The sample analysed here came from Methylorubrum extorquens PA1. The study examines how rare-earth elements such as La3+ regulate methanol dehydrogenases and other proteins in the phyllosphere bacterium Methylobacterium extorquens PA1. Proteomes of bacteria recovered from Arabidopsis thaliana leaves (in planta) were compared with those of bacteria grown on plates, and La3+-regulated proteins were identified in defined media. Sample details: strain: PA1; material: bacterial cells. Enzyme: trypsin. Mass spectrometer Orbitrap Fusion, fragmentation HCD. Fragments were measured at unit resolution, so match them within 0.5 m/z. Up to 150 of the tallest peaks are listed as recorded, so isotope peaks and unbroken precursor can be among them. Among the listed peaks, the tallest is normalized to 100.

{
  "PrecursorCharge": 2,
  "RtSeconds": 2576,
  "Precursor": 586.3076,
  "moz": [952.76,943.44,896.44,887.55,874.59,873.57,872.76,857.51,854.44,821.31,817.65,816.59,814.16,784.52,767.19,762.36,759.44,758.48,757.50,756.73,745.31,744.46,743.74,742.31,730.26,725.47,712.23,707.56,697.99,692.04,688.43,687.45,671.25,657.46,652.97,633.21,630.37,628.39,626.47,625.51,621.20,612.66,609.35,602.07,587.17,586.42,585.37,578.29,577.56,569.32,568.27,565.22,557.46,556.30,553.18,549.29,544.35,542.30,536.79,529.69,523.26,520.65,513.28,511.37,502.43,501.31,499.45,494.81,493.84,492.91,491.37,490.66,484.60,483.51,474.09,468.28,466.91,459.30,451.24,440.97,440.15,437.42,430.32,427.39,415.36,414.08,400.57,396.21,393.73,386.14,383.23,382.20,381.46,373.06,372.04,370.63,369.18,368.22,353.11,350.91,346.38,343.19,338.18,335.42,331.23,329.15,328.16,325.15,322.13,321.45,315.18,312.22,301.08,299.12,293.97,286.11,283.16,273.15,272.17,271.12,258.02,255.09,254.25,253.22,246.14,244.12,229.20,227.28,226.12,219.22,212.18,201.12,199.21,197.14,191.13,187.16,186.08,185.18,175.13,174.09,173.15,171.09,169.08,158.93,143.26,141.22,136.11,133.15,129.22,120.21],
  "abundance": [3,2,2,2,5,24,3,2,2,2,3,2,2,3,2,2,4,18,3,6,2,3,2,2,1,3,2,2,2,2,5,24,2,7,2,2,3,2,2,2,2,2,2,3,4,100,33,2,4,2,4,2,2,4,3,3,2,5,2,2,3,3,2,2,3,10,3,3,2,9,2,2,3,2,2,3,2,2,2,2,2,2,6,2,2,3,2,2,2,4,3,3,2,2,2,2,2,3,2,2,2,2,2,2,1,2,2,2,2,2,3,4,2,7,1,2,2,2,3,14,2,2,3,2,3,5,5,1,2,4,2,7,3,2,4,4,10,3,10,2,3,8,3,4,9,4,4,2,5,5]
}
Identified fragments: y1 at 175.13, y2 at 246.14, y4 at 430.32, y5 at 501.31, y6 at 630.37, y7 at 687.45, y8 at 758.48, y9 at 873.57, b2 at 129.22, b3 at 186.08, b4 at 299.12, b7 at 542.30, b8 at 671.25, b9 at 742.31, y2-NH3 at 229.20, b5-H2O at 396.21, parent-H2O(2+) at 577.56, y5 iso1 at 502.43, y7 iso1 at 688.43, y8 iso1 at 759.44, y9 iso1 at 874.59
Suggested sequence: GAGLDAGEAALAR (0.99)
Modified residues: none; Monoisotopic mass: 1170.5993 Da; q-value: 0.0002; Measured neutral mass: 1170.601 Da